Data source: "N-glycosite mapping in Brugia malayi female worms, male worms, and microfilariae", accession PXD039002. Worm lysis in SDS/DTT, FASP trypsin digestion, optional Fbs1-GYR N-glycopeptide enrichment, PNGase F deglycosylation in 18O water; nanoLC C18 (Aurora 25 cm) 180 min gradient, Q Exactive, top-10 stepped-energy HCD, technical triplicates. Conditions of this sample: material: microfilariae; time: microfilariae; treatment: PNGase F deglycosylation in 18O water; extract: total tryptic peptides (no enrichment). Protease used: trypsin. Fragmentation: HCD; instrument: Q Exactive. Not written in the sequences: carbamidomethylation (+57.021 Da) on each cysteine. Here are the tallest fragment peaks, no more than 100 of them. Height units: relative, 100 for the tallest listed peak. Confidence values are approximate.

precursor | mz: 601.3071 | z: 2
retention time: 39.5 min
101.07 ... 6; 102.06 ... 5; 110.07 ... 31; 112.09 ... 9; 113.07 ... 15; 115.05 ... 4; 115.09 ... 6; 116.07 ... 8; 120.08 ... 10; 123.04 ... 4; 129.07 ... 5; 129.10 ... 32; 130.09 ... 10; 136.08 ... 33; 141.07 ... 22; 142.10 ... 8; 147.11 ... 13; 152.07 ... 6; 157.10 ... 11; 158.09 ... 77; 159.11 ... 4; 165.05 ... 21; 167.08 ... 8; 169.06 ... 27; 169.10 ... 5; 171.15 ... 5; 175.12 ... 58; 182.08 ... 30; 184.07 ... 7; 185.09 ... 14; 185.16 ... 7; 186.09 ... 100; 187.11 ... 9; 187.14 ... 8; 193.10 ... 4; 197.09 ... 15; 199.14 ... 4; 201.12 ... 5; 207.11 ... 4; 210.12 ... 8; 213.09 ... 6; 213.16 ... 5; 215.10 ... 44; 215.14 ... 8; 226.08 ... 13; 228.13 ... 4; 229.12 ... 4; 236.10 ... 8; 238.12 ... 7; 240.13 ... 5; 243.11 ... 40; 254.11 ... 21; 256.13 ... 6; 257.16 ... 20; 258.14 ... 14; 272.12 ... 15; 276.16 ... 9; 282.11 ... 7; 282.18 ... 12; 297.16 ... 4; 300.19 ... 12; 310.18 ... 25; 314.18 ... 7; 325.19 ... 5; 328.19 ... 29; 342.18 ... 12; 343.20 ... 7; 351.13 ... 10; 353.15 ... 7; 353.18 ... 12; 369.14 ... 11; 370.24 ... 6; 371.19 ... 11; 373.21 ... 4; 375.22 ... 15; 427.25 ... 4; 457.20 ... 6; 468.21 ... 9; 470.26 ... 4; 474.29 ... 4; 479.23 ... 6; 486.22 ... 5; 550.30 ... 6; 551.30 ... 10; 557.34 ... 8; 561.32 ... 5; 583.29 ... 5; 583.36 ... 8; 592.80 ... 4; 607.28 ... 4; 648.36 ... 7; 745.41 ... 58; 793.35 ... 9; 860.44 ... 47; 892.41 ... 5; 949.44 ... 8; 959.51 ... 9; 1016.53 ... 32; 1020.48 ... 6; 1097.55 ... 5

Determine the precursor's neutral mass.
That works out to 1200.600 Da: (m/z − 1.00728) × 2.

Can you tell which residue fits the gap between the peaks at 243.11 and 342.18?
The interval measures 99.07 and matches valine (V), residue mass 99.07.

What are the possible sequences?
NAGVDPSSVVEK
Chance of being right: 99%
Competing matches: none

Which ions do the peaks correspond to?
E immonium	102.06
y1-H2O	129.10
y1-NH3	130.09
y1	147.11
a2	158.09
b2-NH3	169.06
b2	186.09
b3-NH3	226.08
AGV internal	228.13
b3	243.11
y2-H2O	258.14
GVD internal	272.12
y2	276.16
VVE-H2O internal	310.18
a4	314.18
VVE internal	328.19
b4	342.18
PSSV internal	371.19
y7^2	373.21
y3	375.22
b5	457.20
PSSVV internal	470.26
y4	474.29
y5	561.32
prec-NH3^2	592.80
y6	648.36
y7	745.41
y8	860.44
y9	959.51
y10	1016.53